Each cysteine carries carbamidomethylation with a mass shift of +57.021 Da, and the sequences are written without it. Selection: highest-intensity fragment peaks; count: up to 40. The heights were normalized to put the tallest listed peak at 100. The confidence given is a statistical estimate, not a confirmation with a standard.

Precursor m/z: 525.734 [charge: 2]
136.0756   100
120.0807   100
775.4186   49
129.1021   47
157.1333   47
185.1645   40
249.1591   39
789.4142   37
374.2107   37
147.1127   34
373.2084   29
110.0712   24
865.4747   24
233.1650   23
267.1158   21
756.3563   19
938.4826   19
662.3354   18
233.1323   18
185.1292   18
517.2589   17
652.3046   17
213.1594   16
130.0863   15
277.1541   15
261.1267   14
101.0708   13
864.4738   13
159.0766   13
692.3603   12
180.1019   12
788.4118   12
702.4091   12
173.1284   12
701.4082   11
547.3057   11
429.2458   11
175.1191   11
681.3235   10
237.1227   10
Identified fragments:
imm. Y: 136.08
imm. F: 120.08
y1-H2O: 129.10
y1: 147.11
a2: 267.12
y6: 756.36
y1-NH3: 130.09
y6-CH4SO: 692.36
y5-H2O: 681.32
ID: M[Oxidation]FGYLM[Oxidation]EK (0.90)
Share of listed intensity explained: 36% | Residues whose order the peaks leave open: M1-F2, G3-E7

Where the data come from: Proteolysis: trypsin. Data were collected with HCD fragmentation on Orbitrap Exploris 480.